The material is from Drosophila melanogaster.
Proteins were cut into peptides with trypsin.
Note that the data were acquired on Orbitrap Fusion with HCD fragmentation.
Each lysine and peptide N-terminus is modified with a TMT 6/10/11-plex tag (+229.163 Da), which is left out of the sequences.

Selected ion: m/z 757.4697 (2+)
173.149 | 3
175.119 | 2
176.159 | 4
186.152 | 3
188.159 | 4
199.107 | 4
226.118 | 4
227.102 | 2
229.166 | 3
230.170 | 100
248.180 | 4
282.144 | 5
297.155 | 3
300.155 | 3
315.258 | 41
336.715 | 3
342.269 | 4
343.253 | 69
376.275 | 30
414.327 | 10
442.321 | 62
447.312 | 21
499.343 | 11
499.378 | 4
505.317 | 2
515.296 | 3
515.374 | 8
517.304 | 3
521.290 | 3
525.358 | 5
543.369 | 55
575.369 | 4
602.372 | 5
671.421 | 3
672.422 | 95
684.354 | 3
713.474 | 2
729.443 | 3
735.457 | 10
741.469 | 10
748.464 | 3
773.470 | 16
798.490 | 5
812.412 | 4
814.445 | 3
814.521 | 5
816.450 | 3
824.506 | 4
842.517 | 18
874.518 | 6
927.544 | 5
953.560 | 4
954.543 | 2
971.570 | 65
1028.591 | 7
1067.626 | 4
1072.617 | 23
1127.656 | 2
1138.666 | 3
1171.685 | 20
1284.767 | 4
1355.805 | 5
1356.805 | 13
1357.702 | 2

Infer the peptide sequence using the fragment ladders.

Given a precursor m/z of 757.4697 and a charge of 2+, the neutral mass equals 1512.925 Da.

Reading the y ions from the C-terminus, with water plus a proton (19.018) as the start:
y1 376.275: +357.257 = K(+229.16)
y2 447.312: +71.037 = A
y3 575.369: +128.057 = Q
y4 672.422: +97.053 = P
y5 773.470: +101.048 = T
y6 874.518: +101.048 = T
y7 971.570: +97.052 = P
y8 1072.617: +101.047 = T
y9 1171.685: +99.068 = V
From the last y ion to the whole peptide (MH+): 342.25 = L/I with the terminal +229.16

b ladder (N-terminus first), start = proton (1.007):
b1 343.253: +342.246 = L/I with the terminal +229.16
b2 442.321: +99.068 = V
b3 543.369: +101.048 = T
b5 741.469: +198.100 = a gap that fits P + T (order open)
b6 842.517: +101.048 = T
b8 1067.626: +225.109 = a gap that fits P + Q (order open)
b9 1138.666: +71.040 = A
Delta (MH+ - H2O - last b): 357.26 = K(+229.16)

With a calculated mass of 1512.928 Da, IVTPTTPQAK is the matched peptide. The ladders do not distinguish L from I.

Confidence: near certain
Assigned peaks:
mz,ion
230.170,intact tag
672.422,y4
343.253,b1
971.570,y7
442.321,b2
543.369,b3
315.258,a1
376.275,y1
1072.617,y8
447.312,y2
1171.685,y9
842.517,b6
773.470,y5
414.327,a2
741.469,b5
515.374,a3
874.518,y6
525.358,b3-H2O
814.521,a6
282.144,int(TPT-H2O)
824.506,b6-H2O
575.369,y3
953.560,y7-H2O
226.118,int(PQ)
199.107,int(TP)
1067.626,b8
297.155,int(PQA)
748.464,p-H2O 2+
1138.666,b9
300.155,int(TPT)
713.474,a5
954.543,y7-NH3